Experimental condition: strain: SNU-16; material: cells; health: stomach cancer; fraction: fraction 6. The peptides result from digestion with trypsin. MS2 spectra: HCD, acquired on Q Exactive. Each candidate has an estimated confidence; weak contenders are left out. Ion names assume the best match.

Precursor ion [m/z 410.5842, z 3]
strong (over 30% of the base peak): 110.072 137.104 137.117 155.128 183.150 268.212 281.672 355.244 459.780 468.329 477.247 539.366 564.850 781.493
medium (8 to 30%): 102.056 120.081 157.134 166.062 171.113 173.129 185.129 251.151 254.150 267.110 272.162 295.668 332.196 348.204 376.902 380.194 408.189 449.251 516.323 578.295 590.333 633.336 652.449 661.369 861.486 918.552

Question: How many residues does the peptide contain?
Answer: 11 residues in total.

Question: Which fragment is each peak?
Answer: 155.128 (y1 +K[Label:13C(6)15N(2)]), 268.212 (y2 +I), 355.244 (y3 +S), 468.329 (y4 +L), 539.366 (y5 +A), 652.449 (y6 +I), 781.493 (y7 +E), 918.552 (y8 +H), 459.780 (y8++), 516.323 (y9++ +L), 564.850 (y10++ +P), 376.902 (y10+++), 449.251 (b4), 578.295 (b5 +E), 137.117 (y1-H2O), 171.113 (a2), 157.134 (int(IA-CO)), 185.129 (int(IA)), 251.151 (int(LH)), 254.150 (int(ALS-H2O)), 267.110 (int(HE)), 272.162 (int(ALS)), 348.204 (int(PLH)), 380.194 (int(LHE)), 477.247 (int(PLHE)), 590.333 (int(PLHEI)), 661.369 (int(PLHEIA)), 102.056 (imm(E)), 110.072 (imm(H))

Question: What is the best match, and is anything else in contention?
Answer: TPLHEIALSIK[Label:13C(6)15N(2)]
Probability: 99%